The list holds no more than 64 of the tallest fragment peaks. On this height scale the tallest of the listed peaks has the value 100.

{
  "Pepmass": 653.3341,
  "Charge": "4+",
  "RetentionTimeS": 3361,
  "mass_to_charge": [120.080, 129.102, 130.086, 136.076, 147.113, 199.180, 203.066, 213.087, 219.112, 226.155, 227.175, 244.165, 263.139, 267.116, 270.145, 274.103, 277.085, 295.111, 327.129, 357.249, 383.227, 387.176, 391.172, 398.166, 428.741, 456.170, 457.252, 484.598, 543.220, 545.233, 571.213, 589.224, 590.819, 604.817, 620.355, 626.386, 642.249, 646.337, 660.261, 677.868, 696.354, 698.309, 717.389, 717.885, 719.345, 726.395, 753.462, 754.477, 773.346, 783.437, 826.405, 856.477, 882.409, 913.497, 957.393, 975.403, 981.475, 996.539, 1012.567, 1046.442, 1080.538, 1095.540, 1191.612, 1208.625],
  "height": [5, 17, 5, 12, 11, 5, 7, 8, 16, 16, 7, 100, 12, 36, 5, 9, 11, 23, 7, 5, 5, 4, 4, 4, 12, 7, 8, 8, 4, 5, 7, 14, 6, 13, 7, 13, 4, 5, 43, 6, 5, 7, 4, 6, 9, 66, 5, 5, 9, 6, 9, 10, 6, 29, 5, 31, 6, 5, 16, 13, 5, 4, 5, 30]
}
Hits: {"APDGGFDLSDALPDNENKKPTAIPK": 0.98}
Molecular formula: C114H180N30O40
Calculated mass: 2609.2973 Da
Error: +3.8 ppm
Matched intensity: 58%
Bond coverage: 14 of 24
Source protein: CD99 antigen (CD99, P14209)
Observed mass: 2609.307 Da
Ion assignments:
  147.11 y1+ +K
  244.17 y2+ +P
  357.25 y3+ +I
  626.39 y6+ +PTA
  754.48 y7+ +K
  620.36 y11++
  677.87 y12++ +D
  726.40 y13++ +P
  484.60 y13+++
  398.17 b5+
  545.23 b6+ +F
  660.26 b7+ +D
  773.35 b8+ +L
  975.40 b10+ +SD
  1046.44 b11+ +A
  129.10 y1-H2O+
  130.09 y1-NH3+
  226.16 y2-H2O+
  717.39 y13-H2O++
  717.89 y13-NH3++
  642.25 b7-H2O+
  957.39 b10-H2O+
  203.07 int SD
  213.09 int PD
  270.15 int PTA
  274.10 int SDA
  327.13 int PDN
  383.23 int PTAI
  456.17 int PDNE
  589.22 int PDGGFD
  698.31 int PDNENK
  120.08 Imm-F

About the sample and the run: The sample was prepared from Homo sapiens. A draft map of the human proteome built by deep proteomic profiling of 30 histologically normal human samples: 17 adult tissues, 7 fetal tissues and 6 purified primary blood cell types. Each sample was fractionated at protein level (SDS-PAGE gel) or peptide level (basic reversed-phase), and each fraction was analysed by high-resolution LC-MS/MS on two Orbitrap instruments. Recorded for this sample: clinical group: histologically normal; time: adult; material: CD8+ T cells; extract: basic reversed-phase peptide fractionation; method: basic reversed-phase fractionation, LTQ Orbitrap Elite; fraction: 07. Fragmentation was done with HCD.